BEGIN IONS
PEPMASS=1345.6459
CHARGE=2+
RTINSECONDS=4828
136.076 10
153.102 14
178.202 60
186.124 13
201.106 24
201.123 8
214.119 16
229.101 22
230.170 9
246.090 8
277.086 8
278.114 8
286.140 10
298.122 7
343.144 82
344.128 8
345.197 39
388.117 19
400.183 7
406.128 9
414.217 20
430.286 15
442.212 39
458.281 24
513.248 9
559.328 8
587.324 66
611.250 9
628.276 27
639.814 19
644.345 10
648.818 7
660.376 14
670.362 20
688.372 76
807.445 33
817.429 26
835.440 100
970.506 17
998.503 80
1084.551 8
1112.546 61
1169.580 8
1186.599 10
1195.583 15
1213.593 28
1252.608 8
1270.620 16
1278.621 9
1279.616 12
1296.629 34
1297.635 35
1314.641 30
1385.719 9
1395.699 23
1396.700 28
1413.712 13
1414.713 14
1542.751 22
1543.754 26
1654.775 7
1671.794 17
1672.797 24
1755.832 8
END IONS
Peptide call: [+229.1629]-DIETFYNTTVEEM[+15.9949]PMNVADLI - 70% or [+229.1629]-DIETFYNTTVEEMPM[+15.9949]NVADLI - 30%
The site of the modification is ambiguous.
Identified fragments for the first candidate:
  136.076 immonium Y
  186.124 internal NV-CO
  201.106 internal PM-CO
  201.123 internal TV
  214.119 internal NV
  229.101 internal PM
  230.170 intact tag
  246.090 internal MN
  277.086 internal EM[+15.9949]
  278.114 internal YN
  286.140 internal VAD
  343.144 internal PMN
  345.197 b1
  388.117 internal EEM[+15.9949]-H2O
  400.183 internal NVAD
  406.128 internal EEM[+15.9949]
  430.286 a2
  442.212 internal PMNV
  458.281 b2
  513.248 internal PMNVA
  559.328 a3
  587.324 b3
  628.276 internal PMNVAD
  660.376 a4
  670.362 b4-H2O
  688.372 b4
  807.445 a5
  817.429 b5-H2O
  835.440 b5
  970.506 a6
  998.503 b6
  1084.551 a7
  1112.546 b7
  1195.583 b8-H2O
  1213.593 b8
  1296.629 b9-H2O
  1297.635 b9-H2O isotope
  1314.641 b9
  1385.719 a10
  1395.699 b10-H2O
  1396.700 b10-H2O isotope
  1413.712 b10
  1414.713 b10 isotope
  1542.751 b11
  1543.754 b11 isotope
  1654.775 b12-NH3
  1671.794 b12
  1672.797 b12 isotope

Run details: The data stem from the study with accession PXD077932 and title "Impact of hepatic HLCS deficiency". Sample source (organism): Mus musculus. The peptides result from digestion with trypsin. The measurements used Orbitrap Fusion Lumos as the mass spectrometer and HCD for fragmentation.